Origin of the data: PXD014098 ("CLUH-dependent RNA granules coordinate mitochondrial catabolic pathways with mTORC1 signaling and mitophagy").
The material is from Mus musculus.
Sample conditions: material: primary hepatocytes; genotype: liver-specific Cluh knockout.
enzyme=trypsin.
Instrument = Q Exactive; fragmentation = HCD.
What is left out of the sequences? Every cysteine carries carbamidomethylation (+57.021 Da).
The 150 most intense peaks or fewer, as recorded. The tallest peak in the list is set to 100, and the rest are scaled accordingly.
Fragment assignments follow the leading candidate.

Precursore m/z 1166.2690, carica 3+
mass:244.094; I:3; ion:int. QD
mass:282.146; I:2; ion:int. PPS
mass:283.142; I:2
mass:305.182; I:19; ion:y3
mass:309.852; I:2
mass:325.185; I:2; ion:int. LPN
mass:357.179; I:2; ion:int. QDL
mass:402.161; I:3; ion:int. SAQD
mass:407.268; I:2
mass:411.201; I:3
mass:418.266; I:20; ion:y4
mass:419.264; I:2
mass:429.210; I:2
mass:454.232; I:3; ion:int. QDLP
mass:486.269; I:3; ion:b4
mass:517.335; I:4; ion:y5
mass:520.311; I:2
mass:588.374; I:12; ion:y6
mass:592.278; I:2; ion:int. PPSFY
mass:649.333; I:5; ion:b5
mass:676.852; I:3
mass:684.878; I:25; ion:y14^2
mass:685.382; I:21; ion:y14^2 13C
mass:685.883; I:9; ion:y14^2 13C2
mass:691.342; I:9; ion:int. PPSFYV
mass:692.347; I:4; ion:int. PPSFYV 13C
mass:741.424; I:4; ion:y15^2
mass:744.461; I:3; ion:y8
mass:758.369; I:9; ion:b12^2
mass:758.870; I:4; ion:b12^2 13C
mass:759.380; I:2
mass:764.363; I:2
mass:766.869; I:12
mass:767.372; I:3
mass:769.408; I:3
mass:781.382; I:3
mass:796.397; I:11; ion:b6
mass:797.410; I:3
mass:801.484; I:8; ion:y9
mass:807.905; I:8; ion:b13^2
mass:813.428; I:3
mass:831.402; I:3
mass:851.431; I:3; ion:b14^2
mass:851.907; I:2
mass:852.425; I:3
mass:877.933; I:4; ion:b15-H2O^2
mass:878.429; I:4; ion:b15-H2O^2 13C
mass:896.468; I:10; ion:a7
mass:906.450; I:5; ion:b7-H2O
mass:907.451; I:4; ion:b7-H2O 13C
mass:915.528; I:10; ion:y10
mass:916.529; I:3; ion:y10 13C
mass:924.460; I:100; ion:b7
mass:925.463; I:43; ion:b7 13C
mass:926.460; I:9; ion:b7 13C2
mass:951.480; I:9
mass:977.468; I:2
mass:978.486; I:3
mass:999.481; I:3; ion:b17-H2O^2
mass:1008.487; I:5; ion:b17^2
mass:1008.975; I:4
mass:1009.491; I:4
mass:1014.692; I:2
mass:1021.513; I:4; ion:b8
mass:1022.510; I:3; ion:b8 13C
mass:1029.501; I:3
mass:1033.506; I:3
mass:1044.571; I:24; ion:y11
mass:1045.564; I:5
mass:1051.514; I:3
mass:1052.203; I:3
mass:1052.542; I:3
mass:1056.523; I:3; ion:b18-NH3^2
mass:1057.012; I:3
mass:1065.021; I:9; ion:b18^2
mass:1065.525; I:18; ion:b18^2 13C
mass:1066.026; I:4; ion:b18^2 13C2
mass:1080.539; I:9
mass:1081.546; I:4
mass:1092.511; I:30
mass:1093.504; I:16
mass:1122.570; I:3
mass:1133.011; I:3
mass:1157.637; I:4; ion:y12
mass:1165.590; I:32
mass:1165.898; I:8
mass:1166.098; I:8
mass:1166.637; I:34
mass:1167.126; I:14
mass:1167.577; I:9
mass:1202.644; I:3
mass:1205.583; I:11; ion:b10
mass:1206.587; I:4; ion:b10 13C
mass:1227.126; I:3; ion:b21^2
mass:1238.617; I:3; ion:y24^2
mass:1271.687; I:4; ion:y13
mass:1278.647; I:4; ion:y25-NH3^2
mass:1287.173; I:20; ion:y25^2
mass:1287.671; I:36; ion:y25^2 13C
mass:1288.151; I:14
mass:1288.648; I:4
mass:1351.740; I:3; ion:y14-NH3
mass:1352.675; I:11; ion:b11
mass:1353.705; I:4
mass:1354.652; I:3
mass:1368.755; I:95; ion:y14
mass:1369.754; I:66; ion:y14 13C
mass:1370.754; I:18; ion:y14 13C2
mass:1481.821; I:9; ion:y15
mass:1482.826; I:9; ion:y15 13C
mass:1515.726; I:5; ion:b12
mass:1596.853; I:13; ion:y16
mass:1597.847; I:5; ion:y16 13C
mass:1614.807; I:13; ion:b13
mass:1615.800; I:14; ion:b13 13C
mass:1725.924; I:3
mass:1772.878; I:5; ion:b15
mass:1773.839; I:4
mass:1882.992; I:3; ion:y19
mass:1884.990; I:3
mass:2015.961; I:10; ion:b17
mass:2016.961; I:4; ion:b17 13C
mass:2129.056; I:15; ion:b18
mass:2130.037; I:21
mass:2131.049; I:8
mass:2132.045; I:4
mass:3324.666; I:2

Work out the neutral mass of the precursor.
Applying (m/z − 1.00728) × 3 yields 3495.785 Da.

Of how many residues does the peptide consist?
Number of residues: 32.

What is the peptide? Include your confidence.
ERSIYFQPPSFYVSAQDLPNIENGGVAVLTGK, very high

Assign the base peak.
The annotation at m/z 924.460 is b7, which stands for the first 7 residues (ERSIYFQ), charge 1+.

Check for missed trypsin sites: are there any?
Missed after R2; count 1.

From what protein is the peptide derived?
Apoptosis-inducing factor 1, mitochondrial (Aifm1, Q9Z0X1), residues 199 to 230.

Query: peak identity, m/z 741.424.
At m/z 741.424 the ion is y15^2, which denotes the last 15 residues (LPNIENGGVAVLTGK), charge 2+.